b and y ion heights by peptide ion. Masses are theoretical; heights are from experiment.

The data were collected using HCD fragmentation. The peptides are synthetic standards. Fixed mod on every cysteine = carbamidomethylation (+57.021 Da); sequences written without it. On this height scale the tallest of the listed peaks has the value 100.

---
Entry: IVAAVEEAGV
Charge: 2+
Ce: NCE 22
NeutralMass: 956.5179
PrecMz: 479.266
ms2:
  175.108: 100.0  # y2
  118.086: 65.4  # y1
  840.446: 36.9  # b9
  712.388: 35.6  # b7
  213.160: 30.3  # b2
  783.425: 28.3  # b8
  355.234: 26.2  # b4
  246.145: 25.0  # y3
  454.302: 21.7  # b5
  504.230: 21.6  # y5
  583.345: 14.4  # b6
  745.373: 14.0  # y8
  375.187: 11.2  # y4
  284.197: 8.1  # b3
  603.298: 3.8  # y6

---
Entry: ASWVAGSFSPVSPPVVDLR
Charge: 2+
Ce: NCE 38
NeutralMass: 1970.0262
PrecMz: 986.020
ms2:
  288.203: 100.0  # y2
  1078.625: 36.1  # y10
  795.472: 34.0  # y7
  345.156: 20.8  # b3
  1165.658: 19.6  # y11
  175.119: 16.7  # y1
  882.504: 14.1  # y8
  1456.779: 12.7  # y14
  444.224: 9.5  # b4
  1312.726: 9.3  # y12
  1527.817: 9.1  # y15
  403.230: 6.8  # y3
  1399.758: 5.3  # y13
  698.420: 3.4  # y6
  981.573: 2.4  # y9
  502.298: 2.2  # y4
  515.261: 1.7  # b5

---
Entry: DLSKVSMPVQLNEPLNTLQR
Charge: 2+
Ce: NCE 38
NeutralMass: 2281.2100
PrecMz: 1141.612
ms2:
  841.489: 100.0  # y7
  1521.838: 93.8  # y13
  543.314: 49.9  # b5
  229.118: 41.4  # b2
  1084.575: 34.4  # y9
  175.119: 29.6  # y1
  630.346: 28.3  # b6
  1197.659: 27.8  # y10
  631.352: 22.0  # y5
  1085.566: 19.0  # b10
  316.150: 17.5  # b3
  1325.717: 16.7  # y11
  1739.911: 14.7  # y15
  970.532: 14.3  # y8
  1198.650: 13.3  # b11
  444.245: 12.9  # b4
  517.309: 12.6  # y4
  1652.879: 11.4  # y14
  416.262: 9.2  # y3
  761.386: 5.9  # b7
  303.178: 5.2  # y2
  1424.786: 3.7  # y12

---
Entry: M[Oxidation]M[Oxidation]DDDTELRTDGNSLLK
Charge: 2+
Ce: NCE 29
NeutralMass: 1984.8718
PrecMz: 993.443
ms2:
  260.197: 100.0  # y2
  631.377: 99.1  # y6
  147.113: 87.9  # y1
  807.306: 70.5  # b14(2+)
  673.867: 69.0  # y12(2+)
  731.381: 62.4  # y13(2+)
  788.894: 59.6  # y14(2+)
  920.390: 54.5  # b16(2+)
  1003.553: 34.5  # y9
  1461.754: 32.8  # y13
  763.790: 31.8  # b13(2+)
  373.281: 30.7  # y3

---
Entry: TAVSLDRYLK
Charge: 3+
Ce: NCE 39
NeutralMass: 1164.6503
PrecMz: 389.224
ms2:
  147.113: 100.0  # y1
  894.504: 90.2  # y7
  173.092: 49.2  # b2
  807.472: 31.5  # y6
  694.388: 29.9  # y5
  579.361: 24.2  # y4
  447.756: 13.9  # y7(2+)
  260.197: 12.0  # y2
  404.240: 8.3  # y6(2+)

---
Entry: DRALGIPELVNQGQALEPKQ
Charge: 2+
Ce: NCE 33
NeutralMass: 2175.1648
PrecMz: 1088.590
ms2:
  372.224: 100.0  # y3
  626.362: 47.6  # b6
  275.171: 19.9  # y2
  1064.610: 14.6  # b10
  147.076: 14.5  # y1
  852.457: 11.3  # b8
  965.541: 9.2  # b9
  781.918: 7.6  # b15(2+)
  513.278: 7.2  # b5
  501.267: 6.7  # y4
  1178.653: 5.5  # b11
  1112.569: 4.8  # y10
  456.257: 4.7  # b4
  1306.711: 4.6  # b12
  1031.076: 4.5  # y19(2+)
  685.388: 3.6  # y6
  614.351: 3.5  # y5
  682.370: 3.5  # b13(2+)
  272.135: 3.3  # b2
  870.468: 3.1  # y8
  343.172: 2.6  # b3
  1491.791: 2.5  # b14
  746.399: 2.5  # b14(2+)
  1211.638: 2.3  # y11
  1550.817: 2.3  # y14
  1363.733: 2.1  # b13
  653.859: 1.9  # b12(2+)
  1015.555: 1.6  # b19(2+)